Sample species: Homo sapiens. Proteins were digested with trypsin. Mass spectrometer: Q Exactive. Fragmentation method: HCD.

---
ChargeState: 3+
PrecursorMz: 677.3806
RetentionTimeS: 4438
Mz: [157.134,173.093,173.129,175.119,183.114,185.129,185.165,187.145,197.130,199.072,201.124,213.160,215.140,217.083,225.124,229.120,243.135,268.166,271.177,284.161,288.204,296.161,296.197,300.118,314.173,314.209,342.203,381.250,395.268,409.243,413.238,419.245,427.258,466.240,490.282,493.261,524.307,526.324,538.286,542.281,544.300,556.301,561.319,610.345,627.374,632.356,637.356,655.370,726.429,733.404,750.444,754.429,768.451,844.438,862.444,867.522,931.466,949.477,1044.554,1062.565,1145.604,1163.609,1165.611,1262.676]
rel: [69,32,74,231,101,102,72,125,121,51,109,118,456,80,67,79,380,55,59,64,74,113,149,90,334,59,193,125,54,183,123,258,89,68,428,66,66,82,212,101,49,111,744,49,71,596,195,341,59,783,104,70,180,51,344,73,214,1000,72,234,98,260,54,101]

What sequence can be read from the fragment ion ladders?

Precursor record: m/z 677.3806 | charge 3+ | neutral mass 2029.120 Da.

y ions in order from the C-terminus, measured from water plus a proton (19.018):
y1 175.119: +156.101 = R
y2 288.204: +113.085 = L/I
y3 419.245: +131.041 = M
y4 490.282: +71.037 = A
y5 561.319: +71.037 = A
y6 632.356: +71.037 = A
y7 733.404: +101.048 = T
y8 862.444: +129.040 = E
y9 949.477: +87.033 = S
y10 1062.565: +113.088 = L/I
y11 1163.609: +101.044 = T
y12 1262.676: +99.067 = V
Remaining mass between the last y ion and MH+: 767.45 = a gap (residues unknown)

Reading the b ions from the N-terminus, with a proton (1.007) as the start:
b2 243.135: +242.128 = a gap, perhaps E + L/I, or K + N
b3 314.173: +71.038 = A
b4 427.258: +113.085 = L/I
b5 556.301: +129.043 = E
b6 655.370: +99.069 = V
b7 768.451: +113.081 = L/I
b8 867.522: +99.071 = V

Sequence with mass gaps: [242.128 Da]ALEVLVTLSETAAAMLR. Leu and Ile weigh the same, so both are written L.

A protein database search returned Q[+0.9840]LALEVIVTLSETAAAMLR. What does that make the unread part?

The gap of 242.128 is Q[+0.9840]L, calculated 242.127.
The peptide's calculated mass is 2029.113 Da.

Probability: 0.99
Peaks accounted for: y1 175.119 | y2 288.204 | y3 419.245 | y4 490.282 | y5 561.319 | y6 632.356 | y7 733.404 | y8 862.444 | y9 949.477 | y10 1062.565 | y11 1163.609 | y12 1262.676 | b2 243.135 | b3 314.173 | b4 427.258 | b5 556.301 | b6 655.370 | b7 768.451 | b8 867.522 | y2-NH3 271.177 | y8-H2O 844.438 | y9-H2O 931.466 | y9-H2O²⁺ 466.240 | y10-H2O 1044.554 | y11-H2O 1145.604 | b2-H2O 225.124 | b3-H2O 296.161 | b4-H2O 409.243 | b5-H2O 538.286 | b6-H2O 637.356 | b7-H2O 750.444 | a2 215.140 | a6 627.374 | int. LA-CO 157.134 | int. TA 173.093 | int. VT-CO 173.129 | int. VT-H2O 183.114 | int. LA 185.129 | int. VI-CO 185.165 | int. SE-H2O 199.072 | int. VT 201.124 | int. VI 213.160 | int. SE 217.083 | int. EV 229.120 | int. IVT-H2O 296.197 | int. IVT 314.209 | int. LEV 342.203 | int. ALEV 413.238